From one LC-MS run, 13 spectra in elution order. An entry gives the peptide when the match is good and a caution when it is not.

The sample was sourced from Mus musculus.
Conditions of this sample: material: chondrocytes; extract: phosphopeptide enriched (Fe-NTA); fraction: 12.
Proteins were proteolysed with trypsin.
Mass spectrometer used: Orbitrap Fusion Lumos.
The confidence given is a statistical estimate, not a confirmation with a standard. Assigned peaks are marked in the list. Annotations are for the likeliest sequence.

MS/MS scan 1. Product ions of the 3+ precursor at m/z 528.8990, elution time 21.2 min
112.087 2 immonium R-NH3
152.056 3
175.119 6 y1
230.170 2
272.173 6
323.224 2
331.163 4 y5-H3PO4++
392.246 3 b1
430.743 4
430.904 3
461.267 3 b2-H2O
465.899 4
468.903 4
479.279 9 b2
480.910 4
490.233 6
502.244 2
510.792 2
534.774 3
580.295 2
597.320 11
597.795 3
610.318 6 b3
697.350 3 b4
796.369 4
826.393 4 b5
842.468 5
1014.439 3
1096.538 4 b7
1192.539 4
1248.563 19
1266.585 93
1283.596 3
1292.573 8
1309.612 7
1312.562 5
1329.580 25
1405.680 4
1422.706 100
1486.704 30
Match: (tmtpro)-SSMSENRM(ox)S(ph)R
Confidence: high, 90%
Alternative assignments: none found
PTMs: a TMTpro tag on the N-terminus, oxidation on M8 and phosphorylation on S9
Theoretical neutral mass: 1583.6758 Da
Explained intensity: 11%
Bonds covered: 7 of 9

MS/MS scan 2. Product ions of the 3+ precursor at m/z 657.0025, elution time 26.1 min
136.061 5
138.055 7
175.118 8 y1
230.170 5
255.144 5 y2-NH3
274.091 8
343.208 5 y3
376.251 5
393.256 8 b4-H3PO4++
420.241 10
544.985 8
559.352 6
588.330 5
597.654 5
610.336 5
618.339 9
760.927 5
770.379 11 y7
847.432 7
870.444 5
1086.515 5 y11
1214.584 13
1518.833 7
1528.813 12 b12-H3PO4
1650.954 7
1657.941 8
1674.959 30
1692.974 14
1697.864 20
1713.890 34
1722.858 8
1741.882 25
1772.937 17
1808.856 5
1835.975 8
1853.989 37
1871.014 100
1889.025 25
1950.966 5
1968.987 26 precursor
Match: (tmtpro)-RRVS(ph)GSATPNSEAPR
Confidence: high, 90%
Alternative assignments: none found
PTMs: a TMTpro tag on the N-terminus and phosphorylation on S4
Theoretical neutral mass: 1967.9863 Da
Explained intensity: 15%
Bonds covered: 4 of 14

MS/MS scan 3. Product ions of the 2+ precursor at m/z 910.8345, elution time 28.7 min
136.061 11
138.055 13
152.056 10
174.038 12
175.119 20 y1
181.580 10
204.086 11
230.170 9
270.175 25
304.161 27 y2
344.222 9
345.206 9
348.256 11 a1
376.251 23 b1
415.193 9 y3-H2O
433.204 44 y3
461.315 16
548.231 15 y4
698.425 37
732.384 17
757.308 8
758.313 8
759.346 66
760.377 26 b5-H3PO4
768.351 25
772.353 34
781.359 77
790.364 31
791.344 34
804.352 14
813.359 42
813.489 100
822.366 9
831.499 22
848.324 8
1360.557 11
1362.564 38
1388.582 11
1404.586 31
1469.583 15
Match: (tmtpro)-AAS(ph)EDM(ox)TS(ph)DEER
Confidence: moderate, 65%
Alternative assignments: (tmtpro)-AAS(ph)EDM(ox)T(ph)SDEER [very low, 30%]
Positional isomers that this scan does not fully resolve.

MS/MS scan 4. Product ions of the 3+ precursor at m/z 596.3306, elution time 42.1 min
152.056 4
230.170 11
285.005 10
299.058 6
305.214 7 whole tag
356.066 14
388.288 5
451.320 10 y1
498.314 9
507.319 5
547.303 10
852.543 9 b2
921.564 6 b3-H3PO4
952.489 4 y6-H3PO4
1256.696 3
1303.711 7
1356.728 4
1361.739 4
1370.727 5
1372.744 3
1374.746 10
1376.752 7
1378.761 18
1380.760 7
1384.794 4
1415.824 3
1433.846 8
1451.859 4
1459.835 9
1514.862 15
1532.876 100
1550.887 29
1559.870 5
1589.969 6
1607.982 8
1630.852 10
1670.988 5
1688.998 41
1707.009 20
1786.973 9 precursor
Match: (tmtpro)-K(tmtpro)DS(ph)TSEK(tmtpro)
Confidence: low, 55%
Alternative assignments: (tmtpro)-K(tmtpro)DSTS(ph)EK(tmtpro) [very low, 20%]; (tmtpro)-K(tmtpro)DST(ph)SEK(tmtpro) [very low, 10%]
Positional isomers that this scan does not fully resolve.

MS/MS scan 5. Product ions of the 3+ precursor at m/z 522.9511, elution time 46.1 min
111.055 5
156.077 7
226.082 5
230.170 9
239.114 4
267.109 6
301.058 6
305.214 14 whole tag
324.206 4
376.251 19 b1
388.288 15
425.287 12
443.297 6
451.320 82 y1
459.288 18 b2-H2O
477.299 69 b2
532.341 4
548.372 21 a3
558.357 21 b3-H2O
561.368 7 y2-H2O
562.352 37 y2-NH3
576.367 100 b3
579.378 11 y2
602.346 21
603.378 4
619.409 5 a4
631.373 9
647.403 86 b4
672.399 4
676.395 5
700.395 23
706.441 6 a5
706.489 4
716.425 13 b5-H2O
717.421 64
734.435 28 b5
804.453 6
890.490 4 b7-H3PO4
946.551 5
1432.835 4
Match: (tmtpro)-ATVASSS(ph)QK(tmtpro)
Confidence: low, 60%
Alternative assignments: (tmtpro)-ATVASS(ph)SQK(tmtpro) [very low, 35%]
Positional isomers that this scan does not fully resolve.

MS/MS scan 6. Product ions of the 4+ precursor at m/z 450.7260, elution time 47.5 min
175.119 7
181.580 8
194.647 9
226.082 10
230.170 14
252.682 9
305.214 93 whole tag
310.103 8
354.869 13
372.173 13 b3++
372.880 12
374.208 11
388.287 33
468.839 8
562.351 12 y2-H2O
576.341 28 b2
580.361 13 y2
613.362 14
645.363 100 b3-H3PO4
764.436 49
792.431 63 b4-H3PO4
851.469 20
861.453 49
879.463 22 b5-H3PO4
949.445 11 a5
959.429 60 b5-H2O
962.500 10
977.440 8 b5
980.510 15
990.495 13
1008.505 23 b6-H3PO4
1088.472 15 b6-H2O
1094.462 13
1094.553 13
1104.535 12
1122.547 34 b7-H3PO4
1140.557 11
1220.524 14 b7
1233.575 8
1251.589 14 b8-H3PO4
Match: (tmtpro)-RDS(ph)FSENEK(tmtpro)
Confidence: very high, 98%
Alternative assignments: none found
PTMs: a TMTpro tag on the N-terminus, phosphorylation on S3 and a TMTpro tag on K9
Theoretical neutral mass: 1798.8748 Da
Explained intensity: 59%
Bonds covered: 4 of 8

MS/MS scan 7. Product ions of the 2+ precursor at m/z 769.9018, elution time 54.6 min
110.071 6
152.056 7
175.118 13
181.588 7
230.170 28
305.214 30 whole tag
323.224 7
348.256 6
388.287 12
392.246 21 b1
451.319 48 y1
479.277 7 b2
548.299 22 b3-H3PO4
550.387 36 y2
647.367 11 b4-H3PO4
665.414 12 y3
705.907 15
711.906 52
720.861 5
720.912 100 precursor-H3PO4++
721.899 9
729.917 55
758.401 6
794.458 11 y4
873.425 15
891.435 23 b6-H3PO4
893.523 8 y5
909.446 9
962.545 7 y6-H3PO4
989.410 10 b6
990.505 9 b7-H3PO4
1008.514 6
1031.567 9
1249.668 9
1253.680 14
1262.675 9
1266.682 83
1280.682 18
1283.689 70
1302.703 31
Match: (tmtpro)-SSS(ph)VEDVK(tmtpro)
Confidence: very high, 98%
Alternative assignments: none found
PTMs: a TMTpro tag on the N-terminus, phosphorylation on S3 and a TMTpro tag on K8
Theoretical neutral mass: 1537.7886 Da
Explained intensity: 41%
Bonds covered: 7 of 7

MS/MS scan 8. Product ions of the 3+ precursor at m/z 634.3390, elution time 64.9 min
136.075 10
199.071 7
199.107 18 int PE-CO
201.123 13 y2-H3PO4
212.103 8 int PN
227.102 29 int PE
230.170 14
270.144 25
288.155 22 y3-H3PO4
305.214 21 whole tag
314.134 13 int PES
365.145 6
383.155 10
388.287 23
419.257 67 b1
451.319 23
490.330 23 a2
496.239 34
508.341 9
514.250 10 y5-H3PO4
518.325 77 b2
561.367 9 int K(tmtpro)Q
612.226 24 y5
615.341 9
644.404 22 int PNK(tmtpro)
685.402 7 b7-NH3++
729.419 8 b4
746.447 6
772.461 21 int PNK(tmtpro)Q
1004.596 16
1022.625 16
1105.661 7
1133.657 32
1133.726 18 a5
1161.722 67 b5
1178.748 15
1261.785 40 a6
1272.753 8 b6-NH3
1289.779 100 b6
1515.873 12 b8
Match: (tmtpro)-NVPNK(tmtpro)QPESS(ph)L
Confidence: high, 85%
Alternative assignments: (tmtpro)-NVPNK(tmtpro)QPES(ph)SL [very low, 10%]
Positional isomers that this scan does not fully resolve.
PTMs: a TMTpro tag on the N-terminus, a TMTpro tag on K5 and phosphorylation on S10
Theoretical neutral mass: 1899.9952 Da
Explained intensity: 71%
Bonds covered: 6 of 10

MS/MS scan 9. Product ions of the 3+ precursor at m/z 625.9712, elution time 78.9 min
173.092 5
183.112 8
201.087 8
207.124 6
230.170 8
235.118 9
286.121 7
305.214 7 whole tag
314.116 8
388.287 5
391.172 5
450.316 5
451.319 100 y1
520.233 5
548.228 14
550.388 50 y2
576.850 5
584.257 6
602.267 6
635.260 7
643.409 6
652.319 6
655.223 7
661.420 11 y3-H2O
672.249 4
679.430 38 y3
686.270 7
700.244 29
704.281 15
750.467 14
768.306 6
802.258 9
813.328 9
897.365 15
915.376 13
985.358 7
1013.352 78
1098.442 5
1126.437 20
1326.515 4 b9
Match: (tmtpro)-TTEVGS(ph)AS(ph)EVK(tmtpro)
Confidence: very low, 35%
Alternative assignments: (tmtpro)-TT(ph)EVGS(ph)ASEVK(tmtpro) [very low, 20%]; (tmtpro)-T(ph)T(ph)EVGSASEVK(tmtpro) [very low, 10%]; (tmtpro)-TT(ph)EVGSAS(ph)EVK(tmtpro) [very low, 10%]
Positional isomers that this scan does not fully resolve.

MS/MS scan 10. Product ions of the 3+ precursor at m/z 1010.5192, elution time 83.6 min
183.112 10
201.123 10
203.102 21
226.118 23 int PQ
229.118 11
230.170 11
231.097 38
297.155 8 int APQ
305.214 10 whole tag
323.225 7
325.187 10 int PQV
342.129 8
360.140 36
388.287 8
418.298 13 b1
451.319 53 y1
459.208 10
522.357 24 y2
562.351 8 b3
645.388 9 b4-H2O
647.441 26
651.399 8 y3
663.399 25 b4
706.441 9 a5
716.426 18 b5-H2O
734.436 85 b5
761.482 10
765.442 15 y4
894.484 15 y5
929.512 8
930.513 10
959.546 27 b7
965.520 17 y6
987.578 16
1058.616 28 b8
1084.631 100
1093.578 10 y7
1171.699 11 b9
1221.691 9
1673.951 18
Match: (tmtpro)-LGSTAPQVLNTSS(ph)PAQQAENEAK(tmtpro)
Confidence: moderate, 70%
Alternative assignments: (tmtpro)-LGSTAPQVLNTS(ph)SPAQQAENEAK(tmtpro) [very low, 20%]; (tmtpro)-LGSTAPQVLNT(ph)SSPAQQAENEAK(tmtpro) [very low, 10%]
Positional isomers that this scan does not fully resolve.

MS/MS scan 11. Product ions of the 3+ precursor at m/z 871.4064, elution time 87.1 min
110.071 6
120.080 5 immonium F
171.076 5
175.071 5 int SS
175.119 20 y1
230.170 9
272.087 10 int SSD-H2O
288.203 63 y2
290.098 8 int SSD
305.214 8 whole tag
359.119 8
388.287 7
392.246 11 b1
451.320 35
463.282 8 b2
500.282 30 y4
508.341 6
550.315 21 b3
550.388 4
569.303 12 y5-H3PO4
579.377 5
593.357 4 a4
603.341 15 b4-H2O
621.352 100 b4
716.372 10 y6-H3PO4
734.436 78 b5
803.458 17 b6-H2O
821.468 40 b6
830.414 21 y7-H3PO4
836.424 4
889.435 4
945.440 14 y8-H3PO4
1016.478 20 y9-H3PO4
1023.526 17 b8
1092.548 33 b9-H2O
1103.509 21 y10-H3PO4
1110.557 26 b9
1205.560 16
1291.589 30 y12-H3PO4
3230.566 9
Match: (tmtpro)-SASAISSDSISTSADNFS(ph)PDLR
Confidence: very high, 99%
Alternative assignments: none found
PTMs: a TMTpro tag on the N-terminus and phosphorylation on S18
Theoretical neutral mass: 2611.1975 Da
Explained intensity: 84%
Bonds covered: 11 of 21

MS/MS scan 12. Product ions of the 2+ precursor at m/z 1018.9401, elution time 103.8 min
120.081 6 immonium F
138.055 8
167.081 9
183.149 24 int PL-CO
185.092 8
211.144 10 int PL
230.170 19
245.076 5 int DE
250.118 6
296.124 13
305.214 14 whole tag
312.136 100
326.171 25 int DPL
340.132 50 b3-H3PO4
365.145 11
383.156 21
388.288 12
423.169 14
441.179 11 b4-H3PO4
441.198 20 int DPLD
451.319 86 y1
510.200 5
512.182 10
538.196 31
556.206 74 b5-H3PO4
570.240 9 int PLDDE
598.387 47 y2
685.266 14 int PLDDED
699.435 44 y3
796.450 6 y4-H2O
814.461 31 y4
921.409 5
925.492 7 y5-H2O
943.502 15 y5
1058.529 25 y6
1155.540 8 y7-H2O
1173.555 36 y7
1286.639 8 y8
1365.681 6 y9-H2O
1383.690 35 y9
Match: (ac)-MS(ph)PTDPLDDEDTFK(tmtpro)
Confidence: high, 95%
Alternative assignments: none found
PTMs: acetylation on the N-terminus, phosphorylation on S2 and a TMTpro tag on K14
Theoretical neutral mass: 2035.8658 Da
Explained intensity: 69%
Bonds covered: 9 of 13

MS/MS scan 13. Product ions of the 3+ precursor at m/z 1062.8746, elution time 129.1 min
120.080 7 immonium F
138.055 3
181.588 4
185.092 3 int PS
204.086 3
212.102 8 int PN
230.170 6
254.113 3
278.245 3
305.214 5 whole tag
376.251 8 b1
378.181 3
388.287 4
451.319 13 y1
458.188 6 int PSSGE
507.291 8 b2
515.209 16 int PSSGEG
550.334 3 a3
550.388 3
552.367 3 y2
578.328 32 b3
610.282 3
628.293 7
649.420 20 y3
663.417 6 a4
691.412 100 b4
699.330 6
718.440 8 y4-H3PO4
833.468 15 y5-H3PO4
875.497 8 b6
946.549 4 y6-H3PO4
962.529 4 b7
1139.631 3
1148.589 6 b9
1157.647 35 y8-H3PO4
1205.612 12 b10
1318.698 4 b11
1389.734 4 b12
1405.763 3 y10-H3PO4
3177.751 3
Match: (tmtpro)-AMALPSSGEGLAFFTFPNIDS(ph)PTK(tmtpro)
Confidence: very high, 99%
Alternative assignments: none found
PTMs: a TMTpro tag on the N-terminus, phosphorylation on S21 and a TMTpro tag on K24
Theoretical neutral mass: 3185.6005 Da
Explained intensity: 87%
Bonds covered: 13 of 23